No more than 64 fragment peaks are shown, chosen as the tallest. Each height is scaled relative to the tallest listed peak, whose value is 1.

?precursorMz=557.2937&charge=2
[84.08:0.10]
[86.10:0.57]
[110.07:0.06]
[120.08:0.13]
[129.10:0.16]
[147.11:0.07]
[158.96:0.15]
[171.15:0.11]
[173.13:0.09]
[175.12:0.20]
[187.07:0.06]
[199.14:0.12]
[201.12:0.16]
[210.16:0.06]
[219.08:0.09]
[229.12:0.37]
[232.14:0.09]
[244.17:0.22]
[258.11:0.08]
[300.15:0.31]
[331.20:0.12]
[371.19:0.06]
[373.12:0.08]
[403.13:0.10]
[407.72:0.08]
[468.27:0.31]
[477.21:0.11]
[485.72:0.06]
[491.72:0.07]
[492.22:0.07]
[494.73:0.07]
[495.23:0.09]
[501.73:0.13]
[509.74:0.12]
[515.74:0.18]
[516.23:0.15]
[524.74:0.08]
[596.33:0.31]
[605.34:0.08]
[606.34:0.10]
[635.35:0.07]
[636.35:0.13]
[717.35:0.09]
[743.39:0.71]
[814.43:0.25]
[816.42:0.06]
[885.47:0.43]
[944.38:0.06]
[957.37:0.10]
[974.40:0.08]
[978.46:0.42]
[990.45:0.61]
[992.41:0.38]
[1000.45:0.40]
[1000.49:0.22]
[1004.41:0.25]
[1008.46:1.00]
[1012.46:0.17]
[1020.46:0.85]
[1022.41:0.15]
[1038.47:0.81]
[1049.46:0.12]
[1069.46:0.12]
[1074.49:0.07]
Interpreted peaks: 175.12: y1 +R, 468.27: y4 +GHV, 596.33: y5 +Q, 743.39: y6 +F, 814.43: y7 +A, 407.72: y7^2+, 885.47: y8 +A, 1000.49: y9 +D, 229.12: b2 +LD, 300.15: b3 +A, 371.19: b4 +A, 201.12: a2, 258.11: internal-DAA, 86.10: L/I immonium, 110.07: H immonium, 120.08: F immonium
Top candidate: LDAAFQGHVR
Conf.: almost certain
Modifications: none
Elemental formula: C49H76N16O14
Calculated monoisotopic mass: 1112.5727 Da
Mass error: +0.1 ppm
Explained intensity: 32%
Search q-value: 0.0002
Protein match: 3-hydroxypropionyl-CoA synthetase (NCAV_1114, A0A2K5ARL3)
Position in protein: 386-395
Species: Candidatus Nitrosocaldus
Order not fixed by the main ion series: G7-V9

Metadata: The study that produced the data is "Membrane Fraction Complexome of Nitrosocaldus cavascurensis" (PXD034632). Material from Candidatus Nitrosocaldus cavascurensis was analysed. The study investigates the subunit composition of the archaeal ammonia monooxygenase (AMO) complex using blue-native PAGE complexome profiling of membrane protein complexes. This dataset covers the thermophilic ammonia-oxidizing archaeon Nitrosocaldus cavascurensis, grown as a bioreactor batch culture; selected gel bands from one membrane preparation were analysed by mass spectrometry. Sample conditions: material: cell membrane fraction; medium: freshwater medium with 1 mM ammonium chloride and 1 mM pyruvate; setting: bioreactor batch culture at 68 °C, pH 7.0; extract: n-dodecyl-beta-D-maltoside solubilized membrane proteins, blue-native PAGE gel bands. Protease: trypsin. The data come from Q Exactive HF. Processing: isotope clusters collapsed and converted to charge 1; other peaks left as measured.